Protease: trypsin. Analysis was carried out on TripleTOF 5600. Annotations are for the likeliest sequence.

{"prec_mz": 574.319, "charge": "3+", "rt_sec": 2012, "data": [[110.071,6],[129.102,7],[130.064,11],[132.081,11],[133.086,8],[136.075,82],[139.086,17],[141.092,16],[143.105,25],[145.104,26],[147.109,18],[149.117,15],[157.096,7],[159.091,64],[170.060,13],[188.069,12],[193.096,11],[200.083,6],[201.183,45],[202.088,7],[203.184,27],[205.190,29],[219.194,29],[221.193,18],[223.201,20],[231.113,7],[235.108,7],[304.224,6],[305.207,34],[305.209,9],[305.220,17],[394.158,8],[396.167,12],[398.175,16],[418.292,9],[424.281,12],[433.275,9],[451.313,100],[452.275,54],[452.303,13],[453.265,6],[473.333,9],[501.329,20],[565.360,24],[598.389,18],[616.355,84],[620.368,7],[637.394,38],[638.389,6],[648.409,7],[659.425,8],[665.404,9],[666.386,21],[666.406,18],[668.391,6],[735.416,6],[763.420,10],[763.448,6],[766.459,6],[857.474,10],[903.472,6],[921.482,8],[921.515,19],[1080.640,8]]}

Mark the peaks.
Y immonium 136.075
W immonium 159.091
tag ion 305.209
y1 451.313
a2 473.333
b2 501.329
b3 616.355
y2-NH3 620.368
y2 637.394
b4 763.420
y4 857.474
b6-H2O 903.472
b6 921.482

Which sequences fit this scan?
[+304.2054]-PVDFTGYWK[+304.2054], probability 0.99